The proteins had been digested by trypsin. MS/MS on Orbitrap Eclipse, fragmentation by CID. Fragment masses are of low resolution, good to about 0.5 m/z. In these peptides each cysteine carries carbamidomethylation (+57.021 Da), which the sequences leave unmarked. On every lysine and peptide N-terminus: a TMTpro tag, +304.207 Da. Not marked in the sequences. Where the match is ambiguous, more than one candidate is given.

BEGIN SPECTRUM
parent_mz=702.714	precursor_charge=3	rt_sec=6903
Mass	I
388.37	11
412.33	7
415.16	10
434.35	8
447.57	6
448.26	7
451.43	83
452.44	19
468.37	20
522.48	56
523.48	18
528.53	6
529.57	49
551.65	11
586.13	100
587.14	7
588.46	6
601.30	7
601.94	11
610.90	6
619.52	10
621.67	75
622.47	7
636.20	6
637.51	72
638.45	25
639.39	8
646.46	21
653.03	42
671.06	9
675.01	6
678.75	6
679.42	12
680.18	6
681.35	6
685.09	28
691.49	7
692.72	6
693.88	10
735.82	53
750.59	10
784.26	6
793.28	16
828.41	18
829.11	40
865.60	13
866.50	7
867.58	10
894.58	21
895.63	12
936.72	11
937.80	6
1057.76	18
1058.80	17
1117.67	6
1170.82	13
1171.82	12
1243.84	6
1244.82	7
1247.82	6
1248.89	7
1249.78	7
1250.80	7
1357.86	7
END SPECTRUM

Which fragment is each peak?
* 451.43 = y(1) +K
* 522.48 = y(2) +A
* 637.51 = y(3) +D
* 750.59 = y(4) +L
* 865.60 = y(5) +D
* 936.72 = y(6) +A
* 468.37 = b(1) +Y
* 894.58 = b(5)
* 1057.76 = b(6) +Y
* 529.57 = b(6) 2+
* 1170.82 = b(7) +I
* 586.13 = b(7) 2+
* 621.67 = b(8) 2+ +A
* 735.82 = b(10) 2+ +DL
* 793.28 = b(11) 2+ +D
* 828.41 = b(12) 2+ +A
* 434.35 = y(1)-NH3
* 619.52 = y(3)-H2O
* 452.44 = y(1) isotope
* 523.48 = y(2) isotope
* 638.45 = y(3) isotope
* 866.50 = y(5) isotope
* 895.63 = b(5) isotope
* 937.80 = y(6) isotope
* 1171.82 = b(7) isotope

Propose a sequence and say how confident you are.
YPEEAYIADLDAK
Confidence: 99%